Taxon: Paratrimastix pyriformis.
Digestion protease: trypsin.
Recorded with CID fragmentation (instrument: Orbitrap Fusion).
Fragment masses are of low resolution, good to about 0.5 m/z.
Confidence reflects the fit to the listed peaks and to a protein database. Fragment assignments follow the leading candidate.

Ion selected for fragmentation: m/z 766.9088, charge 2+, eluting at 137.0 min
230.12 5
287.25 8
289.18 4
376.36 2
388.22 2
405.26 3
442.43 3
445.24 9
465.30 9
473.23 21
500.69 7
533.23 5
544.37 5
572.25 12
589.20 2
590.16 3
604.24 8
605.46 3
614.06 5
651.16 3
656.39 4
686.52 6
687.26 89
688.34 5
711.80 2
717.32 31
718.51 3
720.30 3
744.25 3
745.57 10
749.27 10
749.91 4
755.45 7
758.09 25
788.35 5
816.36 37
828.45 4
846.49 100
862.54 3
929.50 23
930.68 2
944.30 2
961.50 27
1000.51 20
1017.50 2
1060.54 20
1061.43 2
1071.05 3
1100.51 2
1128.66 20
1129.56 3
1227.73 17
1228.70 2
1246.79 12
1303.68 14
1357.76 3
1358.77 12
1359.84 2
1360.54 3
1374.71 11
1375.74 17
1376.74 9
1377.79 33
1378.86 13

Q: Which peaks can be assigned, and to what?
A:
m/z 287.25: b1
m/z 289.18: y2-NH3
m/z 388.22: y3-NH3
m/z 405.26: y3
m/z 445.24: a2
m/z 473.23: b2
m/z 533.23: y4
m/z 544.37: a3
m/z 572.25: b3
m/z 604.24: y5
m/z 687.26: b4
m/z 688.34: b4 isotope
m/z 717.32: y6
m/z 718.51: y6 isotope
m/z 758.09: p-H2O 2+
m/z 788.35: a5
m/z 816.36: b5
m/z 828.45: y7-H2O
m/z 846.49: y7
m/z 929.50: b6
m/z 930.68: b6 isotope
m/z 961.50: y8
m/z 1000.51: b7
m/z 1060.54: y9
m/z 1061.43: y9 isotope
m/z 1100.51: a8
m/z 1128.66: b8
m/z 1129.56: b8 isotope
m/z 1227.73: b9
m/z 1246.79: y10
m/z 1358.77: b10
m/z 1359.84: b10 isotope

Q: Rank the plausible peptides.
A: (+229.16)-GWVDELAQVMR 99%

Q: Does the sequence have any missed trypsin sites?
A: No missed sites.